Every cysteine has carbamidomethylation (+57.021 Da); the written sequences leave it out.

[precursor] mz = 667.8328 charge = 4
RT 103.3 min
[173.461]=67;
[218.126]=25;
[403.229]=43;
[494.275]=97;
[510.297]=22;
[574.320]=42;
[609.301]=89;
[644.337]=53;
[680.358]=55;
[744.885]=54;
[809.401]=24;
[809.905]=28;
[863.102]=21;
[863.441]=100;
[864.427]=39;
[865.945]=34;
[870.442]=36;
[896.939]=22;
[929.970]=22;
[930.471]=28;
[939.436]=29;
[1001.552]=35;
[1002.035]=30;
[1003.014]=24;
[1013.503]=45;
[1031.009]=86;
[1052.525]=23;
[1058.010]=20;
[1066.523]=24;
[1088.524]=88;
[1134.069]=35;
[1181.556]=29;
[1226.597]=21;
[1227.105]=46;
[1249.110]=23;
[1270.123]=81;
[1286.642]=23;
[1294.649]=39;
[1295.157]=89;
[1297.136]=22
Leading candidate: SLANGPSHPRLDPEEIQMADYISK
Estimated probability: 0.99
Modifications: none; Mass error: +2.2 ppm; Share of listed intensity explained: 63%; Cleavages seen: 12 of 23; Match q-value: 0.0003; Protein: Pro-neuregulin-2, membrane-bound isoform (Nrg2, P56974); Taxon: Mus musculus; Residues whose order the peaks leave open: S1-N4, G5-S7, H8-L11, D12-P13, M18-A19, Y21-I22
Labelled peaks:
218.126 z2
403.229 c4
494.275 z4
574.320 c11^2+
609.301 z5
644.337 c7
680.358 c13^2+
744.885 c14^2+
809.401 c15^2+
809.905 c15^2+ M+1
865.945 c16^2+
929.970 c17^2+
930.471 c17^2+ M+1
939.436 z8
1013.503 z17^2+
1031.009 c19^2+
1052.525 z9
1088.524 c20^2+
1134.069 z20^2+
1181.556 z10
1226.597 c22^2+
1227.105 c22^2+ M+1
1270.123 c23^2+

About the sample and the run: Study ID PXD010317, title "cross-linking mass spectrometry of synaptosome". The sample material stems from Mus musculus. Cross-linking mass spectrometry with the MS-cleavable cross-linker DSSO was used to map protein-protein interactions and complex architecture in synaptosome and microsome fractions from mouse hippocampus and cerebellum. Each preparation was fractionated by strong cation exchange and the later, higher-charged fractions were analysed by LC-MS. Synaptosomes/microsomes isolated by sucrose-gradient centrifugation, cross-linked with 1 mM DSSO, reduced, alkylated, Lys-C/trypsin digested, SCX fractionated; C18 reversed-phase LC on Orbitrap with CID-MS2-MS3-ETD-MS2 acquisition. Recorded for this sample: run type: fraction series; strain: C57BL/6; material: cerebellum; extract: synaptosome fraction; treatment: DSSO cross-linking; fraction: SCX fraction 18. The sample was digested using trypsin. Spectra were acquired by ETD fragmentation; the instrument was LTQ Orbitrap Elite.